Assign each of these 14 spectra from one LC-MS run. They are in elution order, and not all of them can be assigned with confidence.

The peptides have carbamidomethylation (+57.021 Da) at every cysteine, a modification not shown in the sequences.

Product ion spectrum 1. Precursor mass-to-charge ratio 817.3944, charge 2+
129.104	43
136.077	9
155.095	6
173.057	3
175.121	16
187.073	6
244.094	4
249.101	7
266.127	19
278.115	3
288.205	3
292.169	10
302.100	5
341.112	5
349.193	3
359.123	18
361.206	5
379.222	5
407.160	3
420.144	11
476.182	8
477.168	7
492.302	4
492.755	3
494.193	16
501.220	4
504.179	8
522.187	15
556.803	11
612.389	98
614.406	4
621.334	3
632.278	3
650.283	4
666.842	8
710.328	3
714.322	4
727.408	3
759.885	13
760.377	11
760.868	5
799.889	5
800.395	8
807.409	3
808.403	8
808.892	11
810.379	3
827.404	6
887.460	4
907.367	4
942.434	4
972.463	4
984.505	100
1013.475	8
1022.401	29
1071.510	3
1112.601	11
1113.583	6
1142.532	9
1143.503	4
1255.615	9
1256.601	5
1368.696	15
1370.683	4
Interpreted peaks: 175.121 y1; 288.205 y2; 612.389 y5; 727.408 y6; 887.460 y7; 984.505 y8; 492.755 y8²⁺; 1112.601 y9; 556.803 y9²⁺; 666.842 y11²⁺; 759.885 y13²⁺; 173.057 b2; 302.100 b3; 359.123 b4; 522.187 b5; 650.283 b6; 907.367 b8; 1022.401 b9; 341.112 b4-H2O; 504.179 b5-H2O; 632.278 b6-H2O; 494.193 a5; 808.892 p-NH3²⁺; 187.073 internal-GE; 244.094 internal-GEG; 292.169 internal-YK; 349.193 internal-GYK; 407.160 internal-GEGY; 501.220 internal-KPCD; 136.077 Y immonium
Proposed sequence: DGEGYKPCDPQVIR
Confidence: almost certain
Next best: n/a
Intensity explained: 63%
Peptide ends: one end was not made by the enzyme
Stretches of unproven order: P10-V12

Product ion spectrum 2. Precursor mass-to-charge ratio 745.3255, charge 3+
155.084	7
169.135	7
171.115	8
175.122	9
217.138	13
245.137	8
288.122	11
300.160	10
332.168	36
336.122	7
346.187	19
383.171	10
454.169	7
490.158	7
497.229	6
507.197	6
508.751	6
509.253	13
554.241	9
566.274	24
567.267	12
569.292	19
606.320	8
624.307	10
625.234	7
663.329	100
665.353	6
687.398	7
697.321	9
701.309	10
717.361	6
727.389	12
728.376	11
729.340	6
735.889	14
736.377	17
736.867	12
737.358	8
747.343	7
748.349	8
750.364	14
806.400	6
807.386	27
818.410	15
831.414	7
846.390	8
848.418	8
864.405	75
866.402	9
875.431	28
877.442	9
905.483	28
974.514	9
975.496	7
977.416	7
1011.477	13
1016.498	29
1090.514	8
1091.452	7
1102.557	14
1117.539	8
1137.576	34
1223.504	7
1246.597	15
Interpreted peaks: 175.122 y1; 346.187 y4; 509.253 y5; 566.274 y6; 663.329 y7; 332.168 y7²⁺; 750.364 y8; 807.386 y9; 864.405 y10; 1011.477 y11; 697.321 y16²⁺; 336.122 b3; 846.390 y10-H2O; 490.158 b5-NH3; 155.084 internal-GP; 383.171 internal-PGGGN
Proposed sequence: DGYNGYGGGPGGGNFGGSPGYGGGR
Confidence: highly likely
Next best: n/a
Intensity explained: 42%
Peptide ends: one end was not made by the enzyme
Stretches of unproven order: D1-Y3, N4-G9, P10-N14

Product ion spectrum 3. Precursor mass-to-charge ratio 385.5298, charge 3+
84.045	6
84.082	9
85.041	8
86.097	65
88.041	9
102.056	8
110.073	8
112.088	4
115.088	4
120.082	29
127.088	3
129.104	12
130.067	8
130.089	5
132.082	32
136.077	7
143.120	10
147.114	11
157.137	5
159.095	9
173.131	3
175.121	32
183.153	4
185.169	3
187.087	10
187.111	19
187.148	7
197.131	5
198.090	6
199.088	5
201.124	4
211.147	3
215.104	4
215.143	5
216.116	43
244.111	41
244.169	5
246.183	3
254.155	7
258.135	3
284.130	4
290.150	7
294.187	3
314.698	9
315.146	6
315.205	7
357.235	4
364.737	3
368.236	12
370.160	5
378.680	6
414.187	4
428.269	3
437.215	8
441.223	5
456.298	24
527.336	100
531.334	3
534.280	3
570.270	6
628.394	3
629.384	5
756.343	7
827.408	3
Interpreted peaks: 175.121 y1; 441.223 y3; 570.270 y4; 756.343 y5; 378.680 y5²⁺; 414.187 y6²⁺; 215.104 b2; 370.160 y5-NH3²⁺; 88.041 a1; 187.111 a2; 84.045 E-H2O immonium; 86.097 L/I immonium; 102.056 E immonium; 110.073 H immonium; 112.088 R-NH3 immonium; 159.095 W immonium
Proposed sequence: DVLAWEHER
Confidence: more likely than not
Next best: n/a

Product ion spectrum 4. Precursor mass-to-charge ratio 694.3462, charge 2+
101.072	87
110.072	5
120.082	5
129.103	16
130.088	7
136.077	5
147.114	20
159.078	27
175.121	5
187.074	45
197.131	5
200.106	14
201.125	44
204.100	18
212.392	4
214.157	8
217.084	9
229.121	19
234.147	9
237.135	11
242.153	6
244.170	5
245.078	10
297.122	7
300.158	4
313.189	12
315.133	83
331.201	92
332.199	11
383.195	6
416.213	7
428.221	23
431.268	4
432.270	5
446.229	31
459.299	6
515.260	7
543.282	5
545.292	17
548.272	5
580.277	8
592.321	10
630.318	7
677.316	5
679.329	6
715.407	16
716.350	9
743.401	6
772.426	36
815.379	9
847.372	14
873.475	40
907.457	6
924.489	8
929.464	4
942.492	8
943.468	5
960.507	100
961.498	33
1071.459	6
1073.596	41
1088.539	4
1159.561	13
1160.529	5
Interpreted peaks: 147.114 y1; 515.260 y5; 716.350 y7; 847.372 y8; 1088.539 y10; 1159.561 y11; 580.277 y11²⁺; 229.121 b2; 300.158 b3; 428.221 b4; 129.103 y1-H2O; 130.088 y1-NH3; 201.125 a2; 101.072 Q immonium; 110.072 H immonium
Proposed sequence: DLAQLMNSSGSHK
Confidence: more likely than not
Next best: n/a

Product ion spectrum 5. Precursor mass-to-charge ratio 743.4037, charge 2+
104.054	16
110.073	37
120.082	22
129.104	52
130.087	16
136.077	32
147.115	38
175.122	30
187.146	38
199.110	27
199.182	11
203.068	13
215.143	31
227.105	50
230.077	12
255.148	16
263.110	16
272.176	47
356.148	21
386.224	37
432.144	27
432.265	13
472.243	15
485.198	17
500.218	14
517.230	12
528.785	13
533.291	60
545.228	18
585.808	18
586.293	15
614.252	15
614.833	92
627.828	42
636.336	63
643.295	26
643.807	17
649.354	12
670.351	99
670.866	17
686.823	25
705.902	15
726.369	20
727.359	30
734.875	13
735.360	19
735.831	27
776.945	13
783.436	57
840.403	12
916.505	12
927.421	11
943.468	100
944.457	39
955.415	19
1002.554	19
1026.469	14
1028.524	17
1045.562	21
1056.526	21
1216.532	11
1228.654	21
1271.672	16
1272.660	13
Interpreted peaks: 147.115 y1; 432.265 y3; 916.505 y7; 1045.562 y8; 1271.672 y10; 636.336 y10²⁺; 215.143 b2; 670.351 b11²⁺; 129.104 y1-H2O; 130.087 y1-NH3; 1028.524 y8-NH3; 627.828 y10-NH3²⁺; 187.146 a2; 734.875 p-NH3²⁺; 356.148 internal-PEE; 485.198 internal-PEEE
Proposed sequence: LTPEEEEILNK(+43.01)K
Confidence: about even
Next best: n/a

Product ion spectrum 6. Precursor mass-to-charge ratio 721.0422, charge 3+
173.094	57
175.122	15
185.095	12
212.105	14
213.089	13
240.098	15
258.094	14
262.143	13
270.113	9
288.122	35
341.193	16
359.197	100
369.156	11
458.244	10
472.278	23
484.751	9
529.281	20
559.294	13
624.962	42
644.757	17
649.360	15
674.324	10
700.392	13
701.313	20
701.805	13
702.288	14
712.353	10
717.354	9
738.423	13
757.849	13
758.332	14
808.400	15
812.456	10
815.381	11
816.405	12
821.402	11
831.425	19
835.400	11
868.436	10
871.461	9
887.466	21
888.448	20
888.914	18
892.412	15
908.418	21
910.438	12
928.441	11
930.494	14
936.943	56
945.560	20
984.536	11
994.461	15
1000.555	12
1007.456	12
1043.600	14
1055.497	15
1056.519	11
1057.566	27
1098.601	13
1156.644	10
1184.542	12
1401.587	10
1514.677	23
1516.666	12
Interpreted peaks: nothing assigned
Proposed sequence: no confident match

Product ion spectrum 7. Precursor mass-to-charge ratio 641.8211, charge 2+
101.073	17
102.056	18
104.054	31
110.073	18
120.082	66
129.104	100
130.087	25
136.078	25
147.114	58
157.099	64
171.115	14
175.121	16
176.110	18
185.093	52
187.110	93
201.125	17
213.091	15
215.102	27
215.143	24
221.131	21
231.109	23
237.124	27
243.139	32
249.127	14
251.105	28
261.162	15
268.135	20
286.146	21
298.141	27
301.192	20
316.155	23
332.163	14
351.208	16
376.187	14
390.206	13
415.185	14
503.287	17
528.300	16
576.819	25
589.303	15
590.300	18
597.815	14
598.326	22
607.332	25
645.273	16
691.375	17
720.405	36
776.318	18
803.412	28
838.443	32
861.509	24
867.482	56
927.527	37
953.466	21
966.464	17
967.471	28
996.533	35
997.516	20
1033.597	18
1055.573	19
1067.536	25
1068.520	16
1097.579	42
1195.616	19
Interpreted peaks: 147.114 y1; 691.375 y6; 838.443 y7; 967.471 y8; 316.155 b3; 129.104 y1-H2O; 130.087 y1-NH3; 298.141 b3-H2O; 101.073 Q immonium; 102.056 E immonium; 120.082 F immonium
Proposed sequence: DSLEFSLESQK
Confidence: more likely than not
Next best: n/a

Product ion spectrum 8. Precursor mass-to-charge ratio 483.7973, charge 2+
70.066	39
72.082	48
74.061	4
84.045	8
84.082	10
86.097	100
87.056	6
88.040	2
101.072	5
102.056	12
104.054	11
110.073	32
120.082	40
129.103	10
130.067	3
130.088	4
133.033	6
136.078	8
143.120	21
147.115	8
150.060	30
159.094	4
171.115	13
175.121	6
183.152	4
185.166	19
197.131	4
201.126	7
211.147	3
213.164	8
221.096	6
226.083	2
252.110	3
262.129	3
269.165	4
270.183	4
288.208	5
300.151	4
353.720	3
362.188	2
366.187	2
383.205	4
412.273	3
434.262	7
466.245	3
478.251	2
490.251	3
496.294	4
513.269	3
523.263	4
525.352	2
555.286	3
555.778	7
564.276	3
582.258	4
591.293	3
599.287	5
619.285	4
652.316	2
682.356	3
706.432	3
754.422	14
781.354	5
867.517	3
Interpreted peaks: 147.115 y1; 412.273 y3; 525.352 y4; 754.422 y6; 867.517 y7; 434.262 y7²⁺; 213.164 b2; 129.103 y1-H2O; 130.088 y1-NH3; 185.166 a2; 72.082 V immonium; 84.082 K-NH3 immonium; 86.097 L/I immonium; 87.056 N immonium; 88.040 D immonium; 110.073 H immonium
Proposed sequence: VLNDIHKK
Confidence: about even
Next best: n/a

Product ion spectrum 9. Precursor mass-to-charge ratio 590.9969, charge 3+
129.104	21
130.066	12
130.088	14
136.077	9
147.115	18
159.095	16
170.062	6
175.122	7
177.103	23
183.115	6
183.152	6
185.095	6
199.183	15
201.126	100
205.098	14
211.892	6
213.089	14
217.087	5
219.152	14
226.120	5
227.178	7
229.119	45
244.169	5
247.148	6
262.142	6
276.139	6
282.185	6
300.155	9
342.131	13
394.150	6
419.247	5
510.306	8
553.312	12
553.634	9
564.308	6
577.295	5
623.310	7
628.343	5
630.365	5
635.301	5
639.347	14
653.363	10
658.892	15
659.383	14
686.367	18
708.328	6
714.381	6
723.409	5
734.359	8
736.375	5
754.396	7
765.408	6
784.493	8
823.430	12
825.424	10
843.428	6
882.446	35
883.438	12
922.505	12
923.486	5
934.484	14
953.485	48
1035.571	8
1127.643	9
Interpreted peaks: 147.115 y1; 686.367 y6; 823.430 y7; 922.505 y8; 1035.571 y9; 658.892 y12²⁺; 723.409 y13²⁺; 623.310 b6; 129.104 y1-H2O; 130.088 y1-NH3; 201.126 y2-NH3; 183.152 a2; 282.185 internal-PAI; 342.131 internal-PDE; 159.095 W immonium
Proposed sequence: LPDEPAIIVHPNWAAK
Confidence: highly likely
Next best: n/a
Intensity explained: 34%
Peptide ends: one end was not made by the enzyme
Stretches of unproven order: L1-D3, P5-A6, P11-A15

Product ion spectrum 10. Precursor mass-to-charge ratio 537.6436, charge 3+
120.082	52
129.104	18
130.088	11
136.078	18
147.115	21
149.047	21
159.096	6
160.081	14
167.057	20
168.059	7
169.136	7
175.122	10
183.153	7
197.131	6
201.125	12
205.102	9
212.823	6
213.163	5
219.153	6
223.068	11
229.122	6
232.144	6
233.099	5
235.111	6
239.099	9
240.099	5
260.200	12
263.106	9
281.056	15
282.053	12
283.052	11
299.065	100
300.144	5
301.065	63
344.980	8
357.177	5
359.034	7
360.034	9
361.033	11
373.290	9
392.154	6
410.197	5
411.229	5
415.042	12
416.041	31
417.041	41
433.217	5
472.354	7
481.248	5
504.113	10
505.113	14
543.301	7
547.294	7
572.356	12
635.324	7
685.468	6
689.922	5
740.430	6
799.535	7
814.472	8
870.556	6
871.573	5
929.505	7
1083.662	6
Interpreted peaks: 147.115 y1; 260.200 y2; 373.290 y3; 472.354 y4; 799.535 y7; 870.556 y8; 1083.662 y10; 689.922 y13²⁺; 740.430 y14²⁺; 233.099 b2; 129.104 y1-H2O; 130.088 y1-NH3; 205.102 a2
Proposed sequence: MTTGHNVADLVVILK
Confidence: highly likely
Next best: n/a
Intensity explained: 15%
Peptide ends: one end was not made by the enzyme
Stretches of unproven order: T3-H5, N6-V7, D9-V11

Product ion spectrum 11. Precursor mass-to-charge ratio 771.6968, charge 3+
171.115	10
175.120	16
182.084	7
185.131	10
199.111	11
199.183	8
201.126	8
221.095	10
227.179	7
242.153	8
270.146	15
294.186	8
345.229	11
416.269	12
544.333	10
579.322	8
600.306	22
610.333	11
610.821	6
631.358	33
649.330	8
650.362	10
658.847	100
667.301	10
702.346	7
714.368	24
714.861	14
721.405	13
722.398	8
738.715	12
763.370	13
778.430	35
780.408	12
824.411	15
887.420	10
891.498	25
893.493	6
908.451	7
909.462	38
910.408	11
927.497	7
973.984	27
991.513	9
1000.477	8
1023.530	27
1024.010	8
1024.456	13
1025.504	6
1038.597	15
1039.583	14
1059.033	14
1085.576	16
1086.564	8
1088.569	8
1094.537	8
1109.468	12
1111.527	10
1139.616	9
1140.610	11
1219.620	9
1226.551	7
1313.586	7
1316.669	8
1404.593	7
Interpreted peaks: 175.120 y1; 345.229 y3; 416.269 y4; 544.333 y5; 631.358 y6; 778.430 y7; 909.462 y8; 1111.527 y10; 1226.551 y11; 1313.586 y12; 185.131 b2; 1000.477 b9; 1404.593 b13; 242.153 internal-AGL
Proposed sequence: AILQEN(+0.98)GCLSDSDMFSQAGLR
Confidence: highly likely
Next best: n/a
Intensity explained: 24%
Stretches of unproven order: A1-I2, L3-L9, S12-D13, G19-L20

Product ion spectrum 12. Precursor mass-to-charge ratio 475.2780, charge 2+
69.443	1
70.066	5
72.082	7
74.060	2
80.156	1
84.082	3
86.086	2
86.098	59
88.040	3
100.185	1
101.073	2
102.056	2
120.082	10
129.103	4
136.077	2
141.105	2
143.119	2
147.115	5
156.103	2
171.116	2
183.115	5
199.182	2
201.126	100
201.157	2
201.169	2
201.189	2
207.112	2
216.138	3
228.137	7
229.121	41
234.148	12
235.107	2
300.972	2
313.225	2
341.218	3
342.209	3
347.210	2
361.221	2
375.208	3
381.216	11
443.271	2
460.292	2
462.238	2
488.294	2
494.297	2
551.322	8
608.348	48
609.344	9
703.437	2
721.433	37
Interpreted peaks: 147.115 y1; 234.148 y2; 381.216 y3; 494.297 y4; 551.322 y5; 608.348 y6; 721.433 y7; 361.221 y7²⁺; 229.121 b2; 342.209 b3; 129.103 y1-H2O; 216.138 y2-H2O; 88.040 a1; 201.126 a2; 143.119 internal-LG-CO; 171.116 internal-LG; 228.137 internal-LGG; 375.208 internal-GGLF; 84.082 K-NH3 immonium; 86.098 L/I immonium; 120.082 F immonium
Proposed sequence: DLLGGLFSK
Confidence: almost certain
Next best: n/a
Intensity explained: 83%
Peptide ends: one end was not made by the enzyme
Stretches of unproven order: D1-L2

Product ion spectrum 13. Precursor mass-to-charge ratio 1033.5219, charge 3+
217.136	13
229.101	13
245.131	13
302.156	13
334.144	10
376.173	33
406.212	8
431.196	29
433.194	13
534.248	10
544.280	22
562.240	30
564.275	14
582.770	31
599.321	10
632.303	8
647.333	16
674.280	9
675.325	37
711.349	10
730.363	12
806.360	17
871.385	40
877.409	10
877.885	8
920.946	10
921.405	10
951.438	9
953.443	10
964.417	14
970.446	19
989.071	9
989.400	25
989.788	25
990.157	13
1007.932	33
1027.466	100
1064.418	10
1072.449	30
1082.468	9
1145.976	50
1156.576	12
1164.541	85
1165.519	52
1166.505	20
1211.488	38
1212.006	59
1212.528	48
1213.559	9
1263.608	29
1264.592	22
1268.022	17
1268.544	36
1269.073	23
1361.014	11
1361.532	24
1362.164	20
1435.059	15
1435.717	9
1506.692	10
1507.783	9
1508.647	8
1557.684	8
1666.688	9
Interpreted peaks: nothing assigned
Proposed sequence: not identified

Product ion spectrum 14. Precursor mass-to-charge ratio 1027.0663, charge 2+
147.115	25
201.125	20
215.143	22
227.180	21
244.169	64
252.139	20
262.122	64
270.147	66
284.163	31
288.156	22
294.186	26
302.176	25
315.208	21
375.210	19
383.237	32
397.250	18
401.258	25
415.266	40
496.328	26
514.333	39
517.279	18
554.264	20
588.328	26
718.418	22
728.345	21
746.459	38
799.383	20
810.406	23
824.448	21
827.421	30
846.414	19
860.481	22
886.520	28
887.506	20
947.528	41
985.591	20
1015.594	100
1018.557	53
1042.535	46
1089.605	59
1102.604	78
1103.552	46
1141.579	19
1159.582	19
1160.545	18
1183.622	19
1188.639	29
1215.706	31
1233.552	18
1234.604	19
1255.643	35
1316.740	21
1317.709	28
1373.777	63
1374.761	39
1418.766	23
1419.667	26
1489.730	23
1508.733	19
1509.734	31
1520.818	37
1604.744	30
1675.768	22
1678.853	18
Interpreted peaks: 147.115 y1; 718.418 y7; 1015.594 y10; 1102.604 y11; 1215.706 y12; 1316.740 y13; 1373.777 y14; 1520.818 y15; 262.122 b2; 375.210 b3; 887.506 y18-H2O²⁺; 1317.709 b13-H2O; 1489.730 b15-NH3; 1018.557 p-NH3²⁺; 270.147 internal-SSI-H2O; 284.163 internal-TLS-H2O; 288.156 internal-SSI; 302.176 internal-TLS
Proposed sequence: FNLSAFGTLSPSLGNSSILK
Confidence: highly likely
Next best: n/a
Intensity explained: 37%
Peptide ends: one end was not made by the enzyme
Stretches of unproven order: F1-N2, S4-A5, P11-L13, G14-L19

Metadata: The biological material was derived from Homo sapiens. Experimental condition: strain: HK-2; material: cells. Digested with trypsin. Fragmentation by HCD; spectra measured on Q Exactive.